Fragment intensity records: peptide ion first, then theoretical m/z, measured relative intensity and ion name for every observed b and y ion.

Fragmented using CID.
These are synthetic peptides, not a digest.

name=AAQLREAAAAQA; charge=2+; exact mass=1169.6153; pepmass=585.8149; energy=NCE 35
               m/e relative abundance         assignment
           218.114                 12                 y2
           271.140                  5                 b3
           289.151                 11                 y3
           360.188                 10                 y4
           406.225                  2              b8 2+
           431.225                 10                 y5
           441.743                 19              b9 2+
           477.262                 45             b10 2+
           502.262                  3                 y6
           514.778                  4             y10 2+
           540.325                  5                 b5
           541.291                100             b11 2+
           550.296                  8             y11 2+
           631.305                  1                 y7
           669.368                  4                 b6
           740.405                 24                 b7
           787.406                  2                 y8
           811.442                 33                 b8
           882.479                 47                 b9
           900.490                  2                 y9
           953.516                 50                b10

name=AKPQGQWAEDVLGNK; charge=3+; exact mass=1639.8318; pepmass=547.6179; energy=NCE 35
               m/e relative abundance         assignment
           200.139                 15                 b2
           261.156                  3                 y2
           297.192                  2                 b3
           305.669                  2              b6 2+
           318.177                 38                 y3
           323.182                  1              y6 2+
           387.703                  5              y7 2+
           398.709                  8              b7 2+
           423.222                 10              y8 2+
           425.251                 14                 b4
           431.261                 46                 y4
           434.227                 25              b8 2+
           482.272                  4                 b5
           498.749                 30              b9 2+
           516.261                 17              y9 2+
           530.330                 24                 y5
           556.262                 12             b10 2+
           580.291                  2             y10 2+
           605.796                 17             b11 2+
           608.801                  6             y11 2+
           610.331                 12                 b6
           645.357                 47                 y6
           662.338                 23             b12 2+
           690.849                  3             b13 2+
           721.357                100             y13 2+
           774.399                 71                 y7
           785.405                  2             y14 2+
           796.410                 10                 b7
           845.436                 18                 y8
           867.447                 11                 b8
           996.490                  2                 b9
          1031.516                  5                 y9
          1111.517                  2                b10

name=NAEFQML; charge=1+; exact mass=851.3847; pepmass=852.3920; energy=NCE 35
               m/e relative abundance         assignment
           315.130                  6                 b3
           391.201                  6                 y3
           462.198                  7                 b4
           538.269                 16                 y4
           590.257                 33                 b5
           667.312                  8                 y5
           721.297                100                 b6
           738.349                  4                 y6

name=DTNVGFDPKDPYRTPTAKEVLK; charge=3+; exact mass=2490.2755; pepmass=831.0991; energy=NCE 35
               m/e relative abundance         assignment
           331.125                  3                 b3
           430.193                  5                 b4
           487.215                  1                 b5
           488.308                  1                 y4
           616.403                  1                 y5
           634.283                  2                 b6
           701.906                100             y12 2+
           749.310                  8                 b7
           753.355                  3             b13 2+
           759.420                  9             y13 2+
           788.488                  2                 y7
           803.878                  2             b14 2+
           871.994                 67             y15 2+
           885.540                  1                 y8
           929.507                  8             y16 2+
           974.458                  2                 b9
          1003.041                  4             y17 2+
          1031.552                 42             y18 2+
          1067.016                  2             b19 2+
          1081.086                  5             y19 2+
          1089.485                 35                b10
          1116.550                  3             b20 2+
          1173.092                  4             b21 2+
          1402.805                  2                y12

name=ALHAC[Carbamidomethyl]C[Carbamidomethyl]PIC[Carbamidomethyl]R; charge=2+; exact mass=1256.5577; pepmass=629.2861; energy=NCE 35
               m/e relative abundance         assignment
           322.187                 25                 b3
           335.150                  4                 y2
           393.224                 11                 b4
           448.234                  1                 y3
           537.226                100              y8 2+
           545.286                 17                 y4
           553.255                  9                 b5
           593.768                 10              y9 2+
           705.317                 17                 y5
           713.286                  8                 b6
           865.348                 48                 y6
           923.423                  4                 b8
           936.385                 53                 y7
          1073.444                  4                 y8
          1083.453                  4                 b9

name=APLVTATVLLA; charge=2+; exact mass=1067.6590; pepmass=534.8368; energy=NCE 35
               m/e relative abundance         assignment
           203.139                 18                 y2
           282.181                  5                 b3
           316.223                  9                 y3
           381.250                 14                 b4
           415.292                  9                 y4
           482.297                 32                 b5
           516.339                 64                 y5
           553.334                 18                 b6
           688.424                 18                 y7
           753.451                 14                 b8
           787.492                  5                 y8
           866.535                100                 b9

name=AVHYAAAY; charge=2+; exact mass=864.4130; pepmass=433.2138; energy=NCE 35
               m/e relative abundance         assignment
           182.081                 56                 y1
           253.118                 15                 y2
           308.172                  1                 b3
           324.155                  1                 y3
           342.677                  5              b7 2+
           542.272                  4                 b5
           558.256                  1                 y5
           613.309                 23                 b6
           684.346                100                 b7

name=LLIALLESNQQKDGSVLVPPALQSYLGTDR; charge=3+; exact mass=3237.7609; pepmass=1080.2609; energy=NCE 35
               m/e relative abundance         assignment
           561.299                  2                 y5
           659.344                 36             y12 2+
           708.878                  1             y13 2+
           724.362                  1                 y6
           762.425                  3             b14 2+
           765.420                  3             y14 2+
           805.941                  5             b15 2+
           811.394                  2                 y7
           853.539                  2                 b8
           855.475                 14             b16 2+
           858.470                  1             y16 2+
           912.017                 52             b17 2+
           939.453                  2                 y8
           944.494                  2             y18 2+
           961.552                100             b18 2+
           967.582                  2                 b9
          1008.542                  2             y19 2+
          1010.078                  2             b19 2+
          1052.537                  6                 y9
          1058.604                  3             b20 2+
          1123.574                  2                y10
          1136.600                  2             y21 2+
          1214.694                  2             b23 2+
          1220.627                  3                y11
          1223.699                  4                b11
          1258.210                  2             b24 2+
          1301.659                  2             y24 2+
          1317.680                 99                y12
          1351.794                  2                b12
          1396.284                  1             b26 2+
          1416.748                  5                y13
          1523.843                  1                b14
          1529.832                  2                y14
          1532.832                  2             b29 2+
          1610.875                  1                b15
          1709.943                  1                b16
          1823.027                  1                b17
          1922.096                  9                b18

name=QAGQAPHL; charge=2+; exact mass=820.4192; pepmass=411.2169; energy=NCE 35
               m/e relative abundance         assignment
           200.103                  5                 b2
           257.124                  9                 b3
           269.161                 11                 y2
           283.158                  1              y5 2+
           311.669                  9              y6 2+
           345.670                  8              b7 2+
           366.214                 46                 y3
           385.183                  4                 b4
           437.251                100                 y4
           565.309                  1                 y5
           622.331                 15                 y6
           690.332                  2                 b7
           693.368                  2                 y7